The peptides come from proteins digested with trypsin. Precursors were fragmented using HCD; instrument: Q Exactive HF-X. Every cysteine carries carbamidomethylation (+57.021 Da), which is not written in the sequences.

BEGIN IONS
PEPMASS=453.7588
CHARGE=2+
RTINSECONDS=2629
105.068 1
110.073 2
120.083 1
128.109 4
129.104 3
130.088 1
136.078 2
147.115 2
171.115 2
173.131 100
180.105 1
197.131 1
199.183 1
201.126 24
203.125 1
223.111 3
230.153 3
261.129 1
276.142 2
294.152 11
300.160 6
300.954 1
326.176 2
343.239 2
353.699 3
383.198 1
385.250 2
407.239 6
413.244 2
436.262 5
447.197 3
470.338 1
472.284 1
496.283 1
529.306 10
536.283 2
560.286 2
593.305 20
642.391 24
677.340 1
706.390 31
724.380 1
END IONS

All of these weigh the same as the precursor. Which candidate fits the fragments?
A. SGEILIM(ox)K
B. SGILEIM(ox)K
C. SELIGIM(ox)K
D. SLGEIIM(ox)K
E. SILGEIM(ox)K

Candidate E.

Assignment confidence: secure, 99%
Peak identities:
y1-H2O	129.104
y1-NH3	130.088
y1	147.115
internal LG	171.115
a2	173.131
b2	201.126
y2-CH4SO	230.153
internal IM(ox)	261.129
y2-H2O	276.142
y2	294.152
internal LGE	300.160
y3-CH4SO	343.239
y6^2+	353.699
y3	407.239
internal ILGE	413.244
internal GEIM(ox)	447.197
y4-CH4SO	472.284
y5-CH4SO	529.306
y4	536.283
y5	593.305
y6-CH4SO	642.391
y6	706.390